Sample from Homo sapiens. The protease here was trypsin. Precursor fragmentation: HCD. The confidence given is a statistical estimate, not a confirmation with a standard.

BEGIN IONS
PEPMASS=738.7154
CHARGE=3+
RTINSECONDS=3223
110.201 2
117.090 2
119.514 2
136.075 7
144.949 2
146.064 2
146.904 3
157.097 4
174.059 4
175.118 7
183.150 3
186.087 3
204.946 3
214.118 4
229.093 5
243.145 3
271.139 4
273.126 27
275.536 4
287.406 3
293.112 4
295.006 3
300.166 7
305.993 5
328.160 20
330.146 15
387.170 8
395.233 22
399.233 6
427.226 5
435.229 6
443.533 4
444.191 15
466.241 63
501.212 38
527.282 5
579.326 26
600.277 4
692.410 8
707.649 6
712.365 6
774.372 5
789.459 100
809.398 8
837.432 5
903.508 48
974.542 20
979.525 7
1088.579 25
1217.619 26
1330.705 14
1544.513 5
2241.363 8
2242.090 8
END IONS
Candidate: [Acetyl]-MVGGGGVGGGLLENANPLIYQR
Confidence: secure
Alternative assignments: none
Chemical formula: C96H156N28O30S
Calculated mass: 2213.1263 Da
Error: -0.9 ppm
From protein: Cytosolic iron-sulfur assembly component 2B (CIAO2B, Q9Y3D0)
Location: 1-22
Order not fixed by the main ion series: G8-L11, Y20-Q21
Peak annotations:
| m/z | ion |
|---|---|
| 136.075 | Imm-Y |
| 146.064 | a1 |
| 157.097 | int. VG |
| 174.059 | b1 |
| 175.118 | y1 |
| 186.087 | int. NA |
| 214.118 | int. VGG |
| 229.093 | int. GGGG |
| 271.139 | int. VGGG |
| 273.126 | b2 |
| 330.146 | b3 |
| 387.170 | b4 |
| 395.233 | y6++ |
| 444.191 | b5 |
| 466.241 | y3 |
| 501.212 | b6 |
| 579.326 | y4 |
| 600.277 | b7 |
| 692.410 | y5 |
| 789.459 | y6 |
| 903.508 | y7 |
| 974.542 | y8 |
| 1088.579 | y9 |
| 1217.619 | y10 |
| 1330.705 | y11 |